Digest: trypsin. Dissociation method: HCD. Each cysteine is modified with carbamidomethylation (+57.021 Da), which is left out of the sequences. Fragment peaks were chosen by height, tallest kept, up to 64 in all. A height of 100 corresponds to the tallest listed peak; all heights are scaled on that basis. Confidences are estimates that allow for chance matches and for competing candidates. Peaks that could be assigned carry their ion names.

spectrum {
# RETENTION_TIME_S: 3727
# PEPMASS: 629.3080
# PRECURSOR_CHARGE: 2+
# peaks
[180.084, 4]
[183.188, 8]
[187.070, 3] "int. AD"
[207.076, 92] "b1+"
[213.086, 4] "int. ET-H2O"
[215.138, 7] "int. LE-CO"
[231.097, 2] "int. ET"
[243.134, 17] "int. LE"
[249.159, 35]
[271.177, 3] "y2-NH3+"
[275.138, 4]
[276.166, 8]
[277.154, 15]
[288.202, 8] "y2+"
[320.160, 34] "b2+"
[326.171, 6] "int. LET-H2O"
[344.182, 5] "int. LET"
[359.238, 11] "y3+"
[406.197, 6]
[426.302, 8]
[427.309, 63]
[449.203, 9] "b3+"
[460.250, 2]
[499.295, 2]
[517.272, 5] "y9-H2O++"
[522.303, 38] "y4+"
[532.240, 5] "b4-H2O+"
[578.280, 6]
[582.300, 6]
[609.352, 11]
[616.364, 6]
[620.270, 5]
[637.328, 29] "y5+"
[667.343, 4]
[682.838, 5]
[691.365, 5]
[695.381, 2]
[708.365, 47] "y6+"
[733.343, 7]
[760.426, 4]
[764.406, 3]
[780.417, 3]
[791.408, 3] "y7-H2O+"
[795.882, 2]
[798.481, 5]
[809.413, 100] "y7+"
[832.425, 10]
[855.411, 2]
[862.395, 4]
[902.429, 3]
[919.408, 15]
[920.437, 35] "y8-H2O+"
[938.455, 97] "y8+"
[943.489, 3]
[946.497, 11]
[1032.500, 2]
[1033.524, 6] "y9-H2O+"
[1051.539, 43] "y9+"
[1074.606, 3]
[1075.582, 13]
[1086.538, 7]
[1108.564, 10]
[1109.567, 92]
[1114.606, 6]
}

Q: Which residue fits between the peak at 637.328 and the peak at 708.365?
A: Gap 71.037: alanine (A), residue mass 71.037.

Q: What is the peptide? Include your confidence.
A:
1) (carb)-YLETADYAIR, probability 0.99

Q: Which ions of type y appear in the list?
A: y2, y3, y4, y5, y6, y7, y8 and y9.

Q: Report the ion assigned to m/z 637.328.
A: The m/z 637.328 peak is y5+, meaning the last 5 residues (DYAIR), charge 1+.